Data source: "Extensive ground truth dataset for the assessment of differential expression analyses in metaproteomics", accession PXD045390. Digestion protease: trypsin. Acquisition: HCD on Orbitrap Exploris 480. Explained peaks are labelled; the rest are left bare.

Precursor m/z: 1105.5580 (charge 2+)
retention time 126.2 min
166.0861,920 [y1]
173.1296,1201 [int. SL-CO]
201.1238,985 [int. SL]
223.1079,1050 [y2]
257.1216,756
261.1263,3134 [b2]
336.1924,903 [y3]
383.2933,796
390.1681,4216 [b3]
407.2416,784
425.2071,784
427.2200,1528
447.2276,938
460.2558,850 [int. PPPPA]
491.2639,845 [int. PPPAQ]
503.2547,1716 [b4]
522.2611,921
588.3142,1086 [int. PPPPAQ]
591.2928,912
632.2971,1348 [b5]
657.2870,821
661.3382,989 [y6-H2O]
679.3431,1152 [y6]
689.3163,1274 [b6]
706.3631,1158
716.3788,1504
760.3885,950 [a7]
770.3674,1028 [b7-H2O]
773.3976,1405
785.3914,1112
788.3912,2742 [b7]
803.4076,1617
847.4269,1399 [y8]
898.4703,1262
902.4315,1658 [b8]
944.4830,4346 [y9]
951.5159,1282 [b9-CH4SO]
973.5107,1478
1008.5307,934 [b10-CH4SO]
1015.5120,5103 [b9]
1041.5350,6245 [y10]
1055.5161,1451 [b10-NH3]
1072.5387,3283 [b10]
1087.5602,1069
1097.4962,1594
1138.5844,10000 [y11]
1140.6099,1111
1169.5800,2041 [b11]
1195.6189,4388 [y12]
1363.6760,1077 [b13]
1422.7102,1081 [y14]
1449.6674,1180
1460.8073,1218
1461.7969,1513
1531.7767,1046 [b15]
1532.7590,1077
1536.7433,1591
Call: M[+15.9949]LELEGVNLGPPPPAQQSLGF (high)
Modifications: oxidation on M1
Chemical formula: C99H156N24O31S
Monoisotopic mass: 2209.1089 Da
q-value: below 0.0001
Measured neutral mass: 2209.101 Da